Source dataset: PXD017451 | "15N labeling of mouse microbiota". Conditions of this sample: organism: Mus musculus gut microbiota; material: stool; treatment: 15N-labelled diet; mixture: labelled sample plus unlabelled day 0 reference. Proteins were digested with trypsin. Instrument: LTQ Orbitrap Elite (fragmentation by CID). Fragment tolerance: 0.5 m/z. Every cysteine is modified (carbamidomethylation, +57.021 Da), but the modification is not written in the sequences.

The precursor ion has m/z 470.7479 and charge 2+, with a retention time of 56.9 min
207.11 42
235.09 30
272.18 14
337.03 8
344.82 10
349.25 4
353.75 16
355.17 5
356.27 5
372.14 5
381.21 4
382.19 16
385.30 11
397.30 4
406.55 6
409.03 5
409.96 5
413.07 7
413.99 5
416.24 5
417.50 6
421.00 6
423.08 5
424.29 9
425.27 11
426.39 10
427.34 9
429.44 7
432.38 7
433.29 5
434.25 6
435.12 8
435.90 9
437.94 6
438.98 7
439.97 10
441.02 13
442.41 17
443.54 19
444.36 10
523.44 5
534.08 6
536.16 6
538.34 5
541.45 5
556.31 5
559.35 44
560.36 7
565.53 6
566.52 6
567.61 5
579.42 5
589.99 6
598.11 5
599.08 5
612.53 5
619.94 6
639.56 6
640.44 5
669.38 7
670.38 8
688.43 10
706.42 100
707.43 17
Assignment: SFFSSLPR (very strong, 98%)
Chemical formula: C44H65N11O12 | Calculated mass: 939.4814 Da | Precursor mass error: -0.2 ppm | Share of listed intensity explained: 48% | Observed mass: 939.481 Da | Cleavage: one end was not made by the enzyme
Ion assignments:
| m/z | ion |
|---|---|
| 706.42 | y6 |
| 559.35 | y5 |
| 207.11 | a2 |
| 235.09 | b2 |
| 707.43 | y6 M+1 |
| 382.19 | b3 |
| 353.75 | y6 2+ |
| 272.18 | y2 |
| 385.30 | y3 |
| 688.43 | y6-H2O |
| 560.36 | y5 M+1 |
| 669.38 | b6 |
| 556.31 | b5 |
| 538.34 | b5-H2O |